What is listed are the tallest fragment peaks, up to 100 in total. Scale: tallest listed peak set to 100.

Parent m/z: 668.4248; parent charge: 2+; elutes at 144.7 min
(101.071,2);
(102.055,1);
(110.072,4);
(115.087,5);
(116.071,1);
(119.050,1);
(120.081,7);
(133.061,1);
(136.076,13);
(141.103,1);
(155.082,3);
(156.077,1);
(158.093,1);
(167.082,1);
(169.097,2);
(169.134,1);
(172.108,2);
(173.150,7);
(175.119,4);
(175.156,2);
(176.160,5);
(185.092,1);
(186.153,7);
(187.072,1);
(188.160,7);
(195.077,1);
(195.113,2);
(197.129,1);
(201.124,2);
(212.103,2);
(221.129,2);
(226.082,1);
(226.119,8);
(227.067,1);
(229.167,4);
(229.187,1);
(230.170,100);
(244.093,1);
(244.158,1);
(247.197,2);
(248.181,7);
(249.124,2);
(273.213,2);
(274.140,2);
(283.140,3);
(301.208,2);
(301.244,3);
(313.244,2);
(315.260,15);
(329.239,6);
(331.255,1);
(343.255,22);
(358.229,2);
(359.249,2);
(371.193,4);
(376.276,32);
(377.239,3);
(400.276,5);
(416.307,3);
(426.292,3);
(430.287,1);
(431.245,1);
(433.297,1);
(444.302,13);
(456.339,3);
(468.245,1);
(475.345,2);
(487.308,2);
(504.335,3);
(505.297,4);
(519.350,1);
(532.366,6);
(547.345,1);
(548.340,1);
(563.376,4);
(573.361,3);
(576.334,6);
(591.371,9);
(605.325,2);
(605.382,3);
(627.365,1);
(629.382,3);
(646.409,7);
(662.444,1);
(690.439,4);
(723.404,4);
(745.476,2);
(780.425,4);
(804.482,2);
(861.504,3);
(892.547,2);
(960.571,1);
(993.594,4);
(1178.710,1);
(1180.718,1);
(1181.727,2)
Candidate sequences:
1. (tmt)-LTFVNGVK(tmt) (99%)
Formula: C57[13C]8H108N12[15N]2O15; Share of listed intensity explained: 57%; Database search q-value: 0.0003; Precursor neutral mass: 1334.835 Da; Order taken from the database: none
Fragment matches:
120.081  imm(F)
230.170  cleaved tag
315.260  a1
343.255  b1
359.249  y1-NH3
376.276  y1
416.307  a2
426.292  b2-H2O
444.302  b2
475.345  y2
532.366  y3
563.376  a3
573.361  b3-H2O
591.371  b3
629.382  y4-NH3
646.409  y4
662.444  a4
690.439  b4
745.476  y5
804.482  b5
861.504  b6
892.547  y6
960.571  b7
993.594  y7
Likely interfering peptide: (tmt)-FQAFGPQYASATQK(tmt) (3+), giving y2 504.335, b2 505.297, b3 576.334, y3 605.382, b4 723.404, b5 780.425

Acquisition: The sample derives from Emiliania huxleyi. Proteolysis: trypsin. Instrument: Q Exactive HF, HCD.